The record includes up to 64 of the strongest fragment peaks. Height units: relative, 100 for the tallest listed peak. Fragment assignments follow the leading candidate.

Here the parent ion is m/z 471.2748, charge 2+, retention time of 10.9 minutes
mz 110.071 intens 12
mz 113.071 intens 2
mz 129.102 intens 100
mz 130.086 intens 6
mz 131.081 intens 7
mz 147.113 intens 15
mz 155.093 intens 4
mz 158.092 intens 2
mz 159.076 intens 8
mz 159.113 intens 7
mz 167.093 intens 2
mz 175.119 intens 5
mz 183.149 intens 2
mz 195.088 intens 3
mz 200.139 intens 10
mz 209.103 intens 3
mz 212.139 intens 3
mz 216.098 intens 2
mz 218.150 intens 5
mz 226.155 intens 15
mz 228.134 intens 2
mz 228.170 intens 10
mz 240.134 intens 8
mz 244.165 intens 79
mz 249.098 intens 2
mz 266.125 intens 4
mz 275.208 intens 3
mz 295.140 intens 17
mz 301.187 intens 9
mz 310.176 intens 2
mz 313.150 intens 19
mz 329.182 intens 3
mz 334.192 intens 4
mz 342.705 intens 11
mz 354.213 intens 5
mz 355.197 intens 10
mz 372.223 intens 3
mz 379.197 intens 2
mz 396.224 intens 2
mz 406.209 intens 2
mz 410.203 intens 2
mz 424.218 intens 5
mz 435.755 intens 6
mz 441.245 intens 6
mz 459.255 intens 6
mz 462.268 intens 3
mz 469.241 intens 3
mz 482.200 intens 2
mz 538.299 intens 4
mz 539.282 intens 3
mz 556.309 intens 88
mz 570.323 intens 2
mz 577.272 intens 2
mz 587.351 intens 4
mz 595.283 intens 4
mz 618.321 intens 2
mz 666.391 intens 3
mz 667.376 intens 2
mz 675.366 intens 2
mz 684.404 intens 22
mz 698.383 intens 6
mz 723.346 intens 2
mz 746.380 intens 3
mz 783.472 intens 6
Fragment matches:
- 147.113: y1
- 244.165: y2
- 372.223: y3
- 459.255: y4
- 556.309: y5
- 684.404: y6
- 342.705: y6++
- 783.472: y7
- 435.755: y8++
- 159.076: b2
- 570.323: b6
- 698.383: b7
- 129.102: y1-H2O
- 130.086: y1-NH3
- 226.155: y2-H2O
- 354.213: y3-H2O
- 355.197: y3-NH3
- 441.245: y4-H2O
- 538.299: y5-H2O
- 539.282: y5-NH3
- 666.391: y6-H2O
- 667.376: y6-NH3
- 334.192: y6-NH3++
- 240.134: b3-H2O
- 131.081: a2
- 462.268: p-H2O++
- 216.098: int(SQ)
- 228.170: int(VK)
- 295.140: int(PSQ-H2O)
- 313.150: int(PSQ)
- 410.203: int(PSQP)
Best match: ASVKPSQPK
Assignment confidence: confident, 99%
PTMs: none
Chemical formula: C41H72N12O13
Calculated monoisotopic mass: 940.5342 Da
Matched intensity: 80%
Bonds covered: 8 of 8
Protein: Thioredoxin domain-containing protein 2 (TXNDC2, Q86VQ3)
Observed mass: 940.535 Da

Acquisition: The material is from Homo sapiens. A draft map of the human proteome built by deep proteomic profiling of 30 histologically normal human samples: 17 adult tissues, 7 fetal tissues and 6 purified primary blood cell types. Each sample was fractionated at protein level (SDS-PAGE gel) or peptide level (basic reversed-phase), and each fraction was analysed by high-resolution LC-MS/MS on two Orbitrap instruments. Digestion enzyme: trypsin. For these spectra the fragmentation method was HCD.